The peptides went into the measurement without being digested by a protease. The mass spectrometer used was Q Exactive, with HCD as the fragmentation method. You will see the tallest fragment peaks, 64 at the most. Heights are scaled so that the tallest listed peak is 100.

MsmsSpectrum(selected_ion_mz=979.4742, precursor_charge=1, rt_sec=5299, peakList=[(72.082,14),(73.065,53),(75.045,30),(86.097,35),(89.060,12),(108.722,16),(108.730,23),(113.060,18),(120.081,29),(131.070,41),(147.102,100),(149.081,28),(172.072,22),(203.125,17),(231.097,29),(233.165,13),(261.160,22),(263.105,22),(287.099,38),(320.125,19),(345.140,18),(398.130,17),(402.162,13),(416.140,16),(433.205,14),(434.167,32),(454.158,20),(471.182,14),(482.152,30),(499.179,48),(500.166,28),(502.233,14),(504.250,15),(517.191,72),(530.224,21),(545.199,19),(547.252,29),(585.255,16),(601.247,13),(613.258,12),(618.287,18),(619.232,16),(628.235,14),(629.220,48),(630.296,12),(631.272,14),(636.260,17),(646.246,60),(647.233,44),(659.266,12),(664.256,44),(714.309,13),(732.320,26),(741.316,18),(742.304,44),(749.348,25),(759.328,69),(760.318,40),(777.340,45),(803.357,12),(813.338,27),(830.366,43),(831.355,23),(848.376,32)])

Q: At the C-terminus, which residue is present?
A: L/I (leucine or isoleucine).

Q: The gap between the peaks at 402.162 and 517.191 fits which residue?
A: A difference of 115.029 is observed; it matches aspartate (D), residue mass 115.027.

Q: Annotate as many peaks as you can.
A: 231.10 -> b2 +TE, 345.14 -> b3 +N, 402.16 -> b4 +G, 517.19 -> b5 +D, 664.26 -> b6 +F, 777.34 -> b7 +L, 848.38 -> b8 +A, 499.18 -> b5-H2O, 500.17 -> b5-NH3, 646.25 -> b6-H2O, 647.23 -> b6-NH3, 759.33 -> b7-H2O, 760.32 -> b7-NH3, 830.37 -> b8-H2O, 831.36 -> b8-NH3, 636.26 -> a6, 749.35 -> a7, 287.10 -> internal NGD, 320.13 -> internal GDF, 416.14 -> internal ENGD, 433.21 -> internal GDFL, 434.17 -> internal NGDF, 86.10 -> imm L/I, 120.08 -> imm F

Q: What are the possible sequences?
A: TENGDFLAL
Estimated confidence: very high
Runners-up: none